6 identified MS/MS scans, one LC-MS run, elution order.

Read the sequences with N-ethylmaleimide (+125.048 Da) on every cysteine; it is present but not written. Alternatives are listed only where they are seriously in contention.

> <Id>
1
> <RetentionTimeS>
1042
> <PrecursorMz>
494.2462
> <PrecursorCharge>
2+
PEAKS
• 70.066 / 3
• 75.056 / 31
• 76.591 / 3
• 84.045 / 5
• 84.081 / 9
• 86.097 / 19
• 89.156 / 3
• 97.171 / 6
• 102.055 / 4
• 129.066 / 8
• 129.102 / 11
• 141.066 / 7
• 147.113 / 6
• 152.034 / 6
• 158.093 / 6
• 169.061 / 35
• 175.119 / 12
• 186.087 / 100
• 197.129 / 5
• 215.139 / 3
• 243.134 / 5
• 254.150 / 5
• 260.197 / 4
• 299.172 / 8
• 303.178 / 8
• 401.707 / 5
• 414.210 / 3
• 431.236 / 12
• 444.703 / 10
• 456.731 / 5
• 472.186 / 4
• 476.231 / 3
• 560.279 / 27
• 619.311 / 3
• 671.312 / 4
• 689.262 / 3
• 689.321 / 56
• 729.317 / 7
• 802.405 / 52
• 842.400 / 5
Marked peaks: 175.119 = y1, 303.178 = y2, 431.236 = y3, 560.279 = y4, 689.321 = y5, 802.405 = y6, 401.707 = y6++, 186.087 = b2, 299.172 = b3, 414.210 = y3-NH3, 671.312 = y5-H2O, 456.731 = y7-H2O++, 169.061 = b2-NH3, 158.093 = a2, 215.139 = internal IE-CO, 243.134 = internal IE, 84.045 = imm. E-H2O, 86.097 = imm. L/I, 102.055 = imm. E
Assignment: GQIEEQQR
Posterior probability: 99%
Alternatives: none
Mods: none; Theoretical neutral mass: 986.4781 Da; Bonds covered: 6 of 7

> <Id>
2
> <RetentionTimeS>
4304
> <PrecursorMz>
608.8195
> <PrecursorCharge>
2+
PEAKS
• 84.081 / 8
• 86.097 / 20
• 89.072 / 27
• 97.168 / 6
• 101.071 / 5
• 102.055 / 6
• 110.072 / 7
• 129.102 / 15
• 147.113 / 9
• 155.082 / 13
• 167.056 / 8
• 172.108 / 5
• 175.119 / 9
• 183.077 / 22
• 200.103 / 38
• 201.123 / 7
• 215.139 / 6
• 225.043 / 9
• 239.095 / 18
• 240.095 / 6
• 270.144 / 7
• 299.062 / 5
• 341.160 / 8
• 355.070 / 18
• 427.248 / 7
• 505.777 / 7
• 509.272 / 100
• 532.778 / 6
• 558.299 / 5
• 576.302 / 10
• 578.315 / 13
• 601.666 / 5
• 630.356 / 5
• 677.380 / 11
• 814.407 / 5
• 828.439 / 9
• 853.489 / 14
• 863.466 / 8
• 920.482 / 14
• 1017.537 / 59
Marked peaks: 147.113 = y1, 578.315 = y5, 677.380 = y6, 863.466 = y7, 920.482 = y8, 1017.537 = y9, 509.272 = y9++, 200.103 = b2, 129.102 = y1-H2O, 183.077 = b2-NH3, 172.108 = a2, 155.082 = internal PG, 201.123 = internal VT, 341.160 = internal PGW, 84.081 = imm. K-NH3, 101.071 = imm. Q
Assignment: AQPGWVTQTTK
Posterior probability: 99%
Alternatives: none
Mods: none; Theoretical neutral mass: 1215.6248 Da; Bonds covered: 6 of 10

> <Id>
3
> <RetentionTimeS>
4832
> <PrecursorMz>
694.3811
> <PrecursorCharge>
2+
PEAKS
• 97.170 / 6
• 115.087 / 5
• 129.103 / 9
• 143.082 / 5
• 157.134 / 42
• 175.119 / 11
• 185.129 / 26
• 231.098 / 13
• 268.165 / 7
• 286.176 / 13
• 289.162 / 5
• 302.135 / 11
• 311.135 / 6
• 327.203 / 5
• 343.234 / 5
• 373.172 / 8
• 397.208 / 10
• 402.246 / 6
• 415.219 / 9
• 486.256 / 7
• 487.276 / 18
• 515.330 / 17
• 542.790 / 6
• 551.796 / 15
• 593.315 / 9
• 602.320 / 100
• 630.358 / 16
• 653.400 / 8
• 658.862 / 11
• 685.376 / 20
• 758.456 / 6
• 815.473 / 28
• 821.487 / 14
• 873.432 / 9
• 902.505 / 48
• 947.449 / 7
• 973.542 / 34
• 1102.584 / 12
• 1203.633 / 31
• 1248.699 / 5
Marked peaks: 175.119 = y1, 289.162 = y2, 402.246 = y3, 515.330 = y4, 630.358 = y5, 758.456 = y6, 815.473 = y7, 902.505 = y8, 973.542 = y9, 487.276 = y9++, 1102.584 = y10, 551.796 = y10++, 1203.633 = y11, 602.320 = y11++, 658.862 = y12++, 185.129 = b2, 286.176 = b3, 415.219 = b4, 486.256 = b5, 873.432 = b9, 542.790 = y10-H2O++, 593.315 = y11-H2O++, 268.165 = b3-H2O, 397.208 = b4-H2O, 157.134 = a2, 685.376 = precursor-H2O++, 231.098 = internal TE, 302.135 = internal TEA
Assignment: AITEASGKDILNR
Posterior probability: 99%
Alternatives: none
Mods: none; Theoretical neutral mass: 1386.7467 Da; Bonds covered: 12 of 12

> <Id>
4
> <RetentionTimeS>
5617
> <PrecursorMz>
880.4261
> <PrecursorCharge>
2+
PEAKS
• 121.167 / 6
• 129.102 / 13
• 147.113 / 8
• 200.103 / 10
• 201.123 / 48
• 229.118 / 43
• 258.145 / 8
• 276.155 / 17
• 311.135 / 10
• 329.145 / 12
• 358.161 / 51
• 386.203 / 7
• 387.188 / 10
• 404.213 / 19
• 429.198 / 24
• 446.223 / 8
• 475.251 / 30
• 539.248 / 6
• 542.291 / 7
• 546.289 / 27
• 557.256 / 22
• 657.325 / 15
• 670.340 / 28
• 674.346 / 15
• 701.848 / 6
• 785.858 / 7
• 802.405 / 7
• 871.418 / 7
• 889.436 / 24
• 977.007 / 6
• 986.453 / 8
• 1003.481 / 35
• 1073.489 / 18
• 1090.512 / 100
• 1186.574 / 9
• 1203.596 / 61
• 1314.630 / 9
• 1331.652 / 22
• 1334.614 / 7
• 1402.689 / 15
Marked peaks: 147.113 = y1, 276.155 = y2, 404.213 = y3, 475.251 = y4, 546.289 = y5, 674.346 = y6, 802.405 = y7, 889.436 = y8, 1003.481 = y9, 1090.512 = y10, 1203.596 = y11, 1331.652 = y12, 1402.689 = y13, 701.848 = y13++, 229.118 = b2, 358.161 = b3, 429.198 = b4, 557.256 = b5, 670.340 = b6, 871.418 = b8, 129.102 = y1-H2O, 258.145 = y2-H2O, 386.203 = y3-H2O, 387.188 = y3-NH3, 657.325 = y6-NH3, 986.453 = y9-NH3, 1073.489 = y10-NH3, 1186.574 = y11-NH3, 1314.630 = y12-NH3, 539.248 = b5-H2O, 201.123 = a2, 200.103 = internal AQ, 311.135 = internal EAQ-H2O, 329.145 = internal EAQ
Assignment: DLEAQLSNSQQAAQEK
Posterior probability: 99%
Alternatives: none
Mods: none; Theoretical neutral mass: 1758.8384 Da; Bonds covered: 14 of 15

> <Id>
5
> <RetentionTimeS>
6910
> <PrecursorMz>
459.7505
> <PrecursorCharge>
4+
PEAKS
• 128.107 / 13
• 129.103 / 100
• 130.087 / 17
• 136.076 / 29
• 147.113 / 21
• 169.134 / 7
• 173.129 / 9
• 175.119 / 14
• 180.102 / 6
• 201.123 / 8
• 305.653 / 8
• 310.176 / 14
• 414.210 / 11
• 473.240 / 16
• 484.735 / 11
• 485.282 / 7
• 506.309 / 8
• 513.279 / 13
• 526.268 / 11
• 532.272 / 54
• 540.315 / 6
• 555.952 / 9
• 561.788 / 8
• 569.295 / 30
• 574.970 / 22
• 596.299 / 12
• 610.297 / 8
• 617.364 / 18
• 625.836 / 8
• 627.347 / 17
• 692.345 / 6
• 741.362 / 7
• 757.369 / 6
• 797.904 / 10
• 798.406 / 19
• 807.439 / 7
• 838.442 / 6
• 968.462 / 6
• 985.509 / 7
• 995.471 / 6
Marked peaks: 147.113 = y1, 310.176 = y2, 473.240 = y3, 610.297 = y4, 305.653 = y4++, 757.369 = y5, 968.462 = y7, 484.735 = y7++, 741.362 = y11++, 797.904 = y12++, 532.272 = y12+++, 574.970 = y13+++, 540.315 = b9++, 129.103 = y1-H2O, 130.087 = y1-NH3, 169.134 = b3-H2O++, 136.076 = imm. Y, 798.406 = y12++ isotope
Assignment: IKLDRIEPNFHYYK
Posterior probability: 99%
Alternatives: none
Mods: none; Theoretical neutral mass: 1834.9730 Da; Bonds covered: 9 of 13

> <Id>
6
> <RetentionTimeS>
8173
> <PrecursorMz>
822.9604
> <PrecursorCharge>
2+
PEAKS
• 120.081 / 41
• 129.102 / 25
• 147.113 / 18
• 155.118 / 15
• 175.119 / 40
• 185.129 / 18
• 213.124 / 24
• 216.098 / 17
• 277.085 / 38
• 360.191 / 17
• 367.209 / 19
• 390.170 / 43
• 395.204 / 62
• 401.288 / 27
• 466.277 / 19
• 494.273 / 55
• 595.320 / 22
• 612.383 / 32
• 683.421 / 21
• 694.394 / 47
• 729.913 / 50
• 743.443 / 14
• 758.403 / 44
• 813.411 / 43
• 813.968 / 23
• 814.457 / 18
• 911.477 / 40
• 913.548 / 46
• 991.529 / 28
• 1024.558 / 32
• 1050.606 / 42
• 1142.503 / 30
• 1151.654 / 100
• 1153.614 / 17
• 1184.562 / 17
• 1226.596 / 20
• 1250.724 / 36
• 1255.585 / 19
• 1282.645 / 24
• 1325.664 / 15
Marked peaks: 175.119 = y1, 401.288 = y3, 743.443 = y6, 913.548 = y8, 1050.606 = y9, 1151.654 = y10, 1250.724 = y11, 694.394 = y12++, 729.913 = y13++, 395.204 = b4, 494.273 = b5, 595.320 = b6, 367.209 = a4, 466.277 = a5, 814.457 = precursor-NH3++
Assignment: SVAHVTHGLLNDILR
Posterior probability: 99%
Alternatives: none
Mods: none; Theoretical neutral mass: 1643.9107 Da; Bonds covered: 9 of 14

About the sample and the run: The sample was taken from Drosophila melanogaster. Sample conditions: strain: S2R+; material: cells; genotype: control knockdown (lacZ dsRNA). Digestion protease: trypsin. The fragmentation method was HCD, and the measurements were made on Q Exactive Plus.